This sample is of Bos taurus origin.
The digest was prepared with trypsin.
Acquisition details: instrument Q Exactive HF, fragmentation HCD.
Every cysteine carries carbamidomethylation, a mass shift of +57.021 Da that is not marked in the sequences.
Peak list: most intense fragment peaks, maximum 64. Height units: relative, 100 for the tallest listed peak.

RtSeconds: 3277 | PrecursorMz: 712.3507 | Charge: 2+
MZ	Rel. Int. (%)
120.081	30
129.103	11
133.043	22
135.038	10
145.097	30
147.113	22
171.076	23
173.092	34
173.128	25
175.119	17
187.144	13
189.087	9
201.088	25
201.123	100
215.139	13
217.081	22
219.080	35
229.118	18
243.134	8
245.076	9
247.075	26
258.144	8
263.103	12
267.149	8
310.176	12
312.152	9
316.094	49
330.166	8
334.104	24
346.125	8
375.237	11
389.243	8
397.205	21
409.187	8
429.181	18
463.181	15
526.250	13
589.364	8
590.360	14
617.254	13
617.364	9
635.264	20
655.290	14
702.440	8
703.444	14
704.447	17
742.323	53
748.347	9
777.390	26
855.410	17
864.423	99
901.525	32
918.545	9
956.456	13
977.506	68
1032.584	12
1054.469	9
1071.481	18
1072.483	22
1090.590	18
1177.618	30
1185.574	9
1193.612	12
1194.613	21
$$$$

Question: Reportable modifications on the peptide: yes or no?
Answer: None.

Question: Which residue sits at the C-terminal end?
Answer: Arginine [R].

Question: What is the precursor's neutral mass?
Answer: 1422.687 Da, calculated as (m/z − 1.00728) × 2.

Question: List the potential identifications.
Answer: DMSLLSCLESLR
Posterior probability: 0.99

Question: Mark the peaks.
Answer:
y1 175.119
y3 375.237
y5 617.364
y6 777.390
y7 864.423
y8 977.506
y9 1090.590
y10 1177.618
b2 247.075
b3 334.104
b3-H2O 316.094
b4-H2O 429.181
a2 219.080
internal LES-H2O 312.152
internal LES 330.166
immonium C(cam) 133.043

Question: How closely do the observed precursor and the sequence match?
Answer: theoretical_mz=712.3496; error=+1.5 ppm.

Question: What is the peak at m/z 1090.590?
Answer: m/z 1090.590 is labelled y9, which refers to the last 9 residues (LLSCLESLR), charge 1+.

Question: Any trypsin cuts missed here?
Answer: The peptide contains none.

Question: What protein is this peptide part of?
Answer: Diaphanous related formin 1 (DIAPH1, A0ABI0NVG4), residues 158 to 169.